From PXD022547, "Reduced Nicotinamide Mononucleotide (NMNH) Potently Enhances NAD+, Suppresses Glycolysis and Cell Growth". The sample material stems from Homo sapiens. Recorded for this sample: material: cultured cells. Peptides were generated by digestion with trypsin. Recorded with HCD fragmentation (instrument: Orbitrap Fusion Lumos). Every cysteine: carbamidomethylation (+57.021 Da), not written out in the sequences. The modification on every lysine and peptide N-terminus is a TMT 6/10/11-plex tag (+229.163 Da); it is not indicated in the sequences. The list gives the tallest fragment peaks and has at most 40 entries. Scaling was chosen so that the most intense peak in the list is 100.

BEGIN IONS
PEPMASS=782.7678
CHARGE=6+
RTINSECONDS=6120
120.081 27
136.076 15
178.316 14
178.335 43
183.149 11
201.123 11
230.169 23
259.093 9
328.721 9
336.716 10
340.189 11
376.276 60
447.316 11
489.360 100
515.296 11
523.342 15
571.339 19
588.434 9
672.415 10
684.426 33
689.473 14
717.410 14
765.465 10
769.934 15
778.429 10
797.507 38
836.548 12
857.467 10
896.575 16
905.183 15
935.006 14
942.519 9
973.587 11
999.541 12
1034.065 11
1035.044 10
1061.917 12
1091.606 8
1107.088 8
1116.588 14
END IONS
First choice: GVQGIIVVNTEGIPIKSTMDNPTTTQYASLMHSFILK
Probability correct: 90%
Chemical formula: C202[13C]12H351N48[15N]3O61S2 | Calculated monoisotopic mass: 4690.5687 Da | Share of listed intensity explained: 55% | Taxon: Homo sapiens | Order not fixed by the main ion series: G1-G4, V8-N21, P22-T23, T24-Q26, Y27-H32, S33-I35
Fragment assignments: {"489.360": "y2", "376.276": "y1", "797.507": "b6", "684.426": "b5", "120.081": "imm(F)", "230.169": "intact tag", "571.339": "b4", "896.575": "b7", "136.076": "imm(Y)", "769.934": "y11++", "935.006": "y14++", "836.548": "y5", "1034.065": "y16++", "201.123": "internal SL"}